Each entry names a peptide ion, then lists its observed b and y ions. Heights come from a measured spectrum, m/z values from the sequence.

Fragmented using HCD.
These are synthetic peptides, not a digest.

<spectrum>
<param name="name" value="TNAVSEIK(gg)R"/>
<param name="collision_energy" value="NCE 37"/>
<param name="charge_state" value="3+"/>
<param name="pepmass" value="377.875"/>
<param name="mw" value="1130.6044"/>
<peakList>
  <Peak peak_mz="175.119" intensity="0.740" label="y(1)"/>
  <Peak peak_mz="216.098" intensity="0.710" label="b(2)"/>
  <Peak peak_mz="265.674" intensity="0.010" label="y(3)^2"/>
  <Peak peak_mz="287.135" intensity="0.320" label="b(3)"/>
  <Peak peak_mz="386.203" intensity="0.020" label="b(4)"/>
  <Peak peak_mz="417.257" intensity="0.610" label="y(2)"/>
  <Peak peak_mz="530.341" intensity="0.570" label="y(3)"/>
  <Peak peak_mz="659.383" intensity="0.250" label="y(4)"/>
  <Peak peak_mz="746.416" intensity="1.000" label="y(5)"/>
  <Peak peak_mz="845.484" intensity="0.100" label="y(6)"/>
  <Peak peak_mz="916.521" intensity="0.020" label="y(7)"/>
</peakList>
</spectrum>

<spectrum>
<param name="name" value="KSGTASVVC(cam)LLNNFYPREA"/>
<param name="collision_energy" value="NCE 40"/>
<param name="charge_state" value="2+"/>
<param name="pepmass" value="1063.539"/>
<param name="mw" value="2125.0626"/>
<peakList>
  <Peak peak_mz="216.134" intensity="0.102" label="b(2)"/>
  <Peak peak_mz="273.156" intensity="0.112" label="b(3)"/>
  <Peak peak_mz="375.199" intensity="0.122" label="y(3)"/>
  <Peak peak_mz="445.241" intensity="0.071" label="b(5)"/>
  <Peak peak_mz="472.251" intensity="1.000" label="y(4)"/>
  <Peak peak_mz="532.273" intensity="0.184" label="b(6)"/>
  <Peak peak_mz="631.341" intensity="0.245" label="b(7)"/>
  <Peak peak_mz="635.315" intensity="0.347" label="y(5)"/>
  <Peak peak_mz="730.409" intensity="0.102" label="b(8)"/>
  <Peak peak_mz="782.383" intensity="0.245" label="y(6)"/>
  <Peak peak_mz="896.426" intensity="0.224" label="y(7)"/>
  <Peak peak_mz="1010.469" intensity="0.449" label="y(8)"/>
  <Peak peak_mz="1123.553" intensity="0.347" label="y(9)"/>
  <Peak peak_mz="1236.637" intensity="0.327" label="y(10)"/>
  <Peak peak_mz="1396.668" intensity="0.378" label="y(11)"/>
  <Peak peak_mz="1495.736" intensity="0.265" label="y(12)"/>
</peakList>
</spectrum>

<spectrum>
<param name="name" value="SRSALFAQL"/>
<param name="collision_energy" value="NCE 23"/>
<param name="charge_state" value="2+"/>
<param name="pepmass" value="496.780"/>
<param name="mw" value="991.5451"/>
<peakList>
  <Peak peak_mz="132.102" intensity="0.190" label="y(1)"/>
  <Peak peak_mz="244.140" intensity="0.030" label="b(2)"/>
  <Peak peak_mz="260.160" intensity="0.260" label="y(2)"/>
  <Peak peak_mz="331.198" intensity="0.100" label="y(3)"/>
  <Peak peak_mz="331.685" intensity="0.100" label="b(6)^2"/>
  <Peak peak_mz="367.203" intensity="0.680" label="b(7)^2"/>
  <Peak peak_mz="402.210" intensity="0.030" label="b(4)"/>
  <Peak peak_mz="431.233" intensity="0.250" label="b(8)^2"/>
  <Peak peak_mz="478.266" intensity="0.050" label="y(4)"/>
  <Peak peak_mz="515.294" intensity="0.370" label="b(5)"/>
  <Peak peak_mz="662.362" intensity="1.000" label="b(6)"/>
  <Peak peak_mz="733.399" intensity="0.930" label="b(7)"/>
  <Peak peak_mz="861.458" intensity="0.550" label="b(8)"/>
</peakList>
</spectrum>

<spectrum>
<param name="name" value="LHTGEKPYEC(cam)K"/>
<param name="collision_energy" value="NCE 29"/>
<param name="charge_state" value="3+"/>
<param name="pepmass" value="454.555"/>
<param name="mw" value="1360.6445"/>
<peakList>
  <Peak peak_mz="147.113" intensity="0.200" label="y(1)"/>
  <Peak peak_mz="251.150" intensity="1.000" label="b(2)"/>
  <Peak peak_mz="307.143" intensity="0.470" label="y(2)"/>
  <Peak peak_mz="348.655" intensity="0.650" label="y(5)^2"/>
  <Peak peak_mz="352.198" intensity="0.110" label="b(3)"/>
  <Peak peak_mz="382.208" intensity="0.050" label="b(7)^2"/>
  <Peak peak_mz="409.219" intensity="0.120" label="b(4)"/>
  <Peak peak_mz="412.702" intensity="0.060" label="y(6)^2"/>
  <Peak peak_mz="436.186" intensity="0.160" label="y(3)"/>
  <Peak peak_mz="505.734" intensity="0.180" label="y(8)^2"/>
  <Peak peak_mz="538.262" intensity="0.140" label="b(5)"/>
  <Peak peak_mz="556.258" intensity="0.860" label="y(9)^2"/>
  <Peak peak_mz="599.249" intensity="0.330" label="y(4)"/>
  <Peak peak_mz="608.277" intensity="0.120" label="b(10)^2"/>
  <Peak peak_mz="624.788" intensity="0.180" label="y(10)^2"/>
  <Peak peak_mz="666.357" intensity="0.040" label="b(6)"/>
  <Peak peak_mz="696.302" intensity="0.890" label="y(5)"/>
  <Peak peak_mz="824.397" intensity="0.090" label="y(6)"/>
  <Peak peak_mz="1010.461" intensity="0.040" label="y(8)"/>
</peakList>
</spectrum>

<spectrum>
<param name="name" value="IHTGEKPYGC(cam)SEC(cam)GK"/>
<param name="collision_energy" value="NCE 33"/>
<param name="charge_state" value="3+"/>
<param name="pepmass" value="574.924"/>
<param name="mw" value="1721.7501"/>
<peakList>
  <Peak peak_mz="147.113" intensity="0.070" label="y(1)"/>
  <Peak peak_mz="204.134" intensity="0.120" label="y(2)"/>
  <Peak peak_mz="251.150" intensity="1.000" label="b(2)"/>
  <Peak peak_mz="352.198" intensity="0.100" label="b(3)"/>
  <Peak peak_mz="364.165" intensity="0.230" label="y(3)"/>
  <Peak peak_mz="492.251" intensity="0.010" label="b(9)^2"/>
  <Peak peak_mz="493.208" intensity="0.050" label="y(4)"/>
  <Peak peak_mz="529.208" intensity="0.230" label="y(9)^2"/>
  <Peak peak_mz="538.262" intensity="0.030" label="b(5)"/>
  <Peak peak_mz="580.240" intensity="0.120" label="y(5)"/>
  <Peak peak_mz="593.255" intensity="0.190" label="y(10)^2"/>
  <Peak peak_mz="657.776" intensity="0.020" label="y(11)^2"/>
  <Peak peak_mz="666.357" intensity="0.020" label="b(6)"/>
  <Peak peak_mz="686.287" intensity="0.190" label="y(12)^2"/>
  <Peak peak_mz="736.811" intensity="0.750" label="y(13)^2"/>
  <Peak peak_mz="740.270" intensity="0.080" label="y(6)"/>
  <Peak peak_mz="797.292" intensity="0.360" label="y(7)"/>
  <Peak peak_mz="805.340" intensity="0.050" label="y(14)^2"/>
  <Peak peak_mz="960.355" intensity="0.170" label="y(8)"/>
  <Peak peak_mz="1057.408" intensity="0.670" label="y(9)"/>
  <Peak peak_mz="1185.503" intensity="0.020" label="y(10)"/>
</peakList>
</spectrum>

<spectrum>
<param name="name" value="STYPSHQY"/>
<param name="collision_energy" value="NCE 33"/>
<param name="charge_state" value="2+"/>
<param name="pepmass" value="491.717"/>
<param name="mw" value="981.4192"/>
<peakList>
  <Peak peak_mz="182.081" intensity="0.370" label="y(1)"/>
  <Peak peak_mz="189.087" intensity="0.300" label="b(2)"/>
  <Peak peak_mz="310.140" intensity="0.110" label="y(2)"/>
  <Peak peak_mz="316.145" intensity="0.200" label="y(5)^2"/>
  <Peak peak_mz="397.677" intensity="0.080" label="y(6)^2"/>
  <Peak peak_mz="447.199" intensity="0.350" label="y(3)"/>
  <Peak peak_mz="448.201" intensity="0.050" label="y(7)^2"/>
  <Peak peak_mz="534.231" intensity="0.190" label="y(4)"/>
  <Peak peak_mz="631.283" intensity="1.000" label="y(5)"/>
  <Peak peak_mz="794.347" intensity="0.300" label="y(6)"/>
</peakList>
</spectrum>

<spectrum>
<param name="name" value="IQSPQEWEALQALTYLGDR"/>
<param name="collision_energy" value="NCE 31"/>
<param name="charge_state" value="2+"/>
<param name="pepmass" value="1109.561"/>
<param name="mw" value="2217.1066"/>
<peakList>
  <Peak peak_mz="175.119" intensity="0.410" label="y(1)"/>
  <Peak peak_mz="242.150" intensity="0.540" label="b(2)"/>
  <Peak peak_mz="329.182" intensity="0.290" label="b(3)"/>
  <Peak peak_mz="347.167" intensity="0.850" label="y(3)"/>
  <Peak peak_mz="460.251" intensity="0.630" label="y(4)"/>
  <Peak peak_mz="554.293" intensity="0.130" label="b(5)"/>
  <Peak peak_mz="623.315" intensity="0.630" label="y(5)"/>
  <Peak peak_mz="683.336" intensity="0.160" label="b(6)"/>
  <Peak peak_mz="724.362" intensity="1.000" label="y(6)"/>
  <Peak peak_mz="837.446" intensity="0.580" label="y(7)"/>
  <Peak peak_mz="869.415" intensity="0.170" label="b(7)"/>
  <Peak peak_mz="908.484" intensity="0.900" label="y(8)"/>
  <Peak peak_mz="945.473" intensity="0.650" label="y(16)^2"/>
  <Peak peak_mz="988.989" intensity="0.110" label="y(17)^2"/>
  <Peak peak_mz="998.458" intensity="0.060" label="b(8)"/>
  <Peak peak_mz="1036.542" intensity="0.910" label="y(9)"/>
  <Peak peak_mz="1069.495" intensity="0.240" label="b(9)"/>
  <Peak peak_mz="1149.626" intensity="0.690" label="y(10)"/>
  <Peak peak_mz="1220.663" intensity="0.810" label="y(11)"/>
  <Peak peak_mz="1349.706" intensity="0.720" label="y(12)"/>
  <Peak peak_mz="1535.785" intensity="0.330" label="y(13)"/>
  <Peak peak_mz="1664.828" intensity="0.130" label="y(14)"/>
</peakList>
</spectrum>